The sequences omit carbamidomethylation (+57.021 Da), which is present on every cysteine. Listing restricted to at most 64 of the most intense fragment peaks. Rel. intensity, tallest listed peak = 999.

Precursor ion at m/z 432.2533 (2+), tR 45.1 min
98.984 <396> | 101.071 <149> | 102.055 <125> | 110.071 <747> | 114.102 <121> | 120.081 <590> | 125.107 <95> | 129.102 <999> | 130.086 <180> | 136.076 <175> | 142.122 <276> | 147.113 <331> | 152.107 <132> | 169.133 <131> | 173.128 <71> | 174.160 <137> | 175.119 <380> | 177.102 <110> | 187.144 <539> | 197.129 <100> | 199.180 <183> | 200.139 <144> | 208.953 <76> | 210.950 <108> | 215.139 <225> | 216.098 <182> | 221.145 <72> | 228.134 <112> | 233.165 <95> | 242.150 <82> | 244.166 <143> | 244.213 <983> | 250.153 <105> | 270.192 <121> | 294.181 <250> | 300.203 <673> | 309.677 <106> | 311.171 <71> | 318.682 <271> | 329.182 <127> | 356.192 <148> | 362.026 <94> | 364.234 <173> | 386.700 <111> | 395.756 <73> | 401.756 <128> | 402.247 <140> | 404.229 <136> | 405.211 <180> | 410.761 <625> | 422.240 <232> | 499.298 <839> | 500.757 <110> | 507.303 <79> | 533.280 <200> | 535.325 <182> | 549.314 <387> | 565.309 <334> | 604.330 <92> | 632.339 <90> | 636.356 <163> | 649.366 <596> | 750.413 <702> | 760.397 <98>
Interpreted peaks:
101.07 → imm Q
120.08 → imm F
129.10 → y1-H2O
130.09 → y1-NH3
147.11 → y1
187.14 → a2
197.13 → b2-H2O
215.14 → b2
294.18 → y2
311.17 → b3-H2O
329.18 → b3
356.19 → internal NIQ
404.23 → y3-H2O
405.21 → y3-NH3
422.24 → y3
535.33 → y4
632.34 → y5-NH3
649.37 → y5
750.41 → y6
Ranked matches: {"LTNIQFK": "confident, 99%"}
Formula: C40H66N10O11; Theoretical neutral mass: 862.4913 Da; Error: +0.9 ppm; Matched intensity: 37%; Bonds covered: 6 of 6; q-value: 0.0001; Protein: Rap-GAP domain-containing protein (EHI_138990, B1N3Q0); Location: 334-340; Taxon: Entamoeba histolytica; Order taken from the database: none

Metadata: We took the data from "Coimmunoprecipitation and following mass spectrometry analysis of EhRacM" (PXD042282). The material is from Entamoeba histolytica HM-1:IMSS. Recorded for this sample: strain: HM-1:IMSS; material: trophozoites; genotype: empty vector (pEhEx-HA mock); treatment: DSP crosslinking; medium: BIS medium; extract: anti-HA co-immunoprecipitation eluate. Protease: trypsin. Instrument of acquisition: Orbitrap Fusion Lumos.